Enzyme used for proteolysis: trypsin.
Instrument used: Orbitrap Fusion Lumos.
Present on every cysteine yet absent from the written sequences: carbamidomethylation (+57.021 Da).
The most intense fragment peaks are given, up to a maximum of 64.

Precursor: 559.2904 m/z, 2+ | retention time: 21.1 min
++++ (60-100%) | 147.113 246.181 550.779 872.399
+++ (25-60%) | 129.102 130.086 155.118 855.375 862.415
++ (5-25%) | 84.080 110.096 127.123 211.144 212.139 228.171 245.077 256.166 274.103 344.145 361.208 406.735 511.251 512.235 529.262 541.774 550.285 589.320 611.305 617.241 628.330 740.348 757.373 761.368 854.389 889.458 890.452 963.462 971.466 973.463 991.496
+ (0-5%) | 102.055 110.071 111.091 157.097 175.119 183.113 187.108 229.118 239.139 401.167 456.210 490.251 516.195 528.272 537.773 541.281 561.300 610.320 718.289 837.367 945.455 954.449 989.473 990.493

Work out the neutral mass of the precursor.
With 1.00728 as the proton mass, (m/z − 1.00728) × 2 = 1116.566 Da.

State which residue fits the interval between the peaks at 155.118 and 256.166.
Gap of 101.048 observed, consistent with residue mass 101.048 for threonine (T).

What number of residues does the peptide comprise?
The peptide is 10 residues long.

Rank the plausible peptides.
[+26.0157]-KTTGDVEDVK, high

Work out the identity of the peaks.
147.113,y1
246.181,y2
361.208,y3
490.251,y4
589.320,y5
761.368,y7
862.415,y8
963.462,y9
155.118,b1
256.166,b2
529.262,b5
628.330,b6
757.373,b7
872.399,b8
971.466,b9
129.102,y1-H2O
130.086,y1-NH3
945.455,y9-H2O
239.139,b2-NH3
511.251,b5-H2O
512.235,b5-NH3
610.320,b6-H2O
611.305,b6-NH3
740.348,b7-NH3
854.389,b8-H2O
855.375,b8-NH3
954.449,b9-NH3
127.123,a1
228.171,a2
550.285,prec-H2O++
550.779,prec-NH3++
229.118,internal VE
245.077,internal ED
274.103,internal TGD
344.145,internal DVE
401.167,internal GDVE
84.080,imm. K-NH3
102.055,imm. E

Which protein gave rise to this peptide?
Outer membrane protein beta-barrel domain-containing protein (CTI18_09685, A0A2G8I6R5), residues 140 to 149; it is shared, with other genes numbering 4.